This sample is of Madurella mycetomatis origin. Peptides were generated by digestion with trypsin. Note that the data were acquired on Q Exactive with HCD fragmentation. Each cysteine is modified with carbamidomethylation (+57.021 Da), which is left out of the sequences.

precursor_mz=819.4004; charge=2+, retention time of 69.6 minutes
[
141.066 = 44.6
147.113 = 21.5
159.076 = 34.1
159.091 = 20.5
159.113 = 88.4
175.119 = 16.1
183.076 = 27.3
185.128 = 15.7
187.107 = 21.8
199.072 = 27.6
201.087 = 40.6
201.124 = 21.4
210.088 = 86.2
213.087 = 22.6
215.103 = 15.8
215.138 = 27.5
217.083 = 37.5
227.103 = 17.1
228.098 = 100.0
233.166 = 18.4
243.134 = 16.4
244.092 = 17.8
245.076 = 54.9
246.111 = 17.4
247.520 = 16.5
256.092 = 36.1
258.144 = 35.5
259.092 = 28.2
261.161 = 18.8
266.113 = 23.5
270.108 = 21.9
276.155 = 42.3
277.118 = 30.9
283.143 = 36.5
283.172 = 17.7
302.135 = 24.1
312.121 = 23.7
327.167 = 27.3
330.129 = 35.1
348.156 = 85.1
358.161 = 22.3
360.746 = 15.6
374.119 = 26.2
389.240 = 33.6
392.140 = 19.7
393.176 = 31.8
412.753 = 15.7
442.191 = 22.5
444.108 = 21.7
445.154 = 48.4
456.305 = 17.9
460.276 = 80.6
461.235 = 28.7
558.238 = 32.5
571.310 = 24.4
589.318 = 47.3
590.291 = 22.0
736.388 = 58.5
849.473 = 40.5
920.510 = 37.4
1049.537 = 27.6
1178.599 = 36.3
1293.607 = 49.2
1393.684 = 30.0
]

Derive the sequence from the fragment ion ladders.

For the precursor at m/z 819.4004 in charge state 2+, the neutral mass is 1636.786 Da.

Here is the y series, read from the C-terminus and starting from water plus a proton (19.018):
y1 147.113: +128.095 = K
y2 276.155: +129.042 = E
y3 389.240: +113.085 = L/I
y4 460.276: +71.036 = A
y5 589.318: +129.042 = E
y6 736.388: +147.070 = F
y7 849.473: +113.085 = L/I
y8 920.510: +71.037 = A
y10 1178.599: +258.089 = possibly E + E
y11 1293.607: +115.008 = D
Last y ion to MH+: 344.19 = a gap of unknown composition

b ladder, read from the N-terminal end, beginning with a proton (1.007):
b2 159.076: +158.069 = maybe A + S, or G + T; order not shown
b3 246.111: +87.035 = S

b 246.111 plus y 1293.607 differs from the neutral mass plus two protons by 99.08 = V

So far the sequence reads [gap 158.069]SVD[gap 258.089]ALFEALEK, with masses in place of the unread parts. Leu and Ile weigh the same, so both are written L.

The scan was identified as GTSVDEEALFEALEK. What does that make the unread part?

GT accounts for the 158.069 gap (calc. 158.069).
EE accounts for the 258.089 gap (calc. 258.085).
Calculated mass 1636.783 Da; observed 1636.786 Da.

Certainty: 99%
Identified fragments:
- 141.066: b2-H2O
- 147.113: y1
- 159.076: b2
- 228.098: b3-H2O
- 246.111: b3
- 258.144: y2-H2O
- 276.155: y2
- 302.135: int SVD
- 312.121: int EEA-H2O
- 327.167: b4-H2O
- 330.129: int EEA
- 348.156: int FEA
- 374.119: int DEE
- 389.240: y3
- 442.191: b5-H2O
- 445.154: int DEEA
- 460.276: y4
- 571.310: y5-H2O
- 589.318: y5
- 736.388: y6
- 849.473: y7
- 920.510: y8
- 1178.599: y10
- 1293.607: y11